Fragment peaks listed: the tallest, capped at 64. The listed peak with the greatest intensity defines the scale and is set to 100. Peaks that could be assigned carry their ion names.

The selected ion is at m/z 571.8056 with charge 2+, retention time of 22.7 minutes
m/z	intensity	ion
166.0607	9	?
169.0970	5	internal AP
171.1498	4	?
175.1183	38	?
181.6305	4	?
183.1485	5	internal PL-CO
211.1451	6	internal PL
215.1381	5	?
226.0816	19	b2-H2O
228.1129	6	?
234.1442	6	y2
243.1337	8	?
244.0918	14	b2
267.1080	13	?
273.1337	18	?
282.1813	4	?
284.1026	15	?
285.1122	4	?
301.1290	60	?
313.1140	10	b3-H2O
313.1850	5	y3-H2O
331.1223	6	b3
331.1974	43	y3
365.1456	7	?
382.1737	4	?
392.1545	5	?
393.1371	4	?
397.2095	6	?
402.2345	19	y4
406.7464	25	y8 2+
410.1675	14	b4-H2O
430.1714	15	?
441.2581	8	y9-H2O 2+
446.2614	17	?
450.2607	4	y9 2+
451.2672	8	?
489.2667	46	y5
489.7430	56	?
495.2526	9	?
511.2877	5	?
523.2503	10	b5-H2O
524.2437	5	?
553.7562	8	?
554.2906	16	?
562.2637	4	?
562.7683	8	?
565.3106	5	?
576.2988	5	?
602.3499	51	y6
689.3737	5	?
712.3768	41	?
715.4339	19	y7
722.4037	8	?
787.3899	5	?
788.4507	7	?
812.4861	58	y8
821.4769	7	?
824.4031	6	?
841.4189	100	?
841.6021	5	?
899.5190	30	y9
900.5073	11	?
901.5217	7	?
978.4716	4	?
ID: ENSPLLSAPSK 0.99
Modifications: none; Chemical formula: C49H83N13O18; Calculated monoisotopic mass: 1141.5979 Da; Error: -1.1 ppm; Backbone bonds with an ion: 8 of 10; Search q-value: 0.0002; Source protein: Vacuolar basic amino acid transporter 4 (VBA4, Q04602); Species: Saccharomyces cerevisiae; Specificity: one end was not made by the enzyme

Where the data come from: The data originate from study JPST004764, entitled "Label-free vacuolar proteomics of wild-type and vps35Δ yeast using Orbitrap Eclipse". Taxonomy: Saccharomyces cerevisiae. Sample details: strain: BY4741; material: isolated vacuoles; genotype: wild type; time: stationary phase. Enzymatic digestion was performed using trypsin. Precursors were fragmented using HCD; instrument: Orbitrap Eclipse.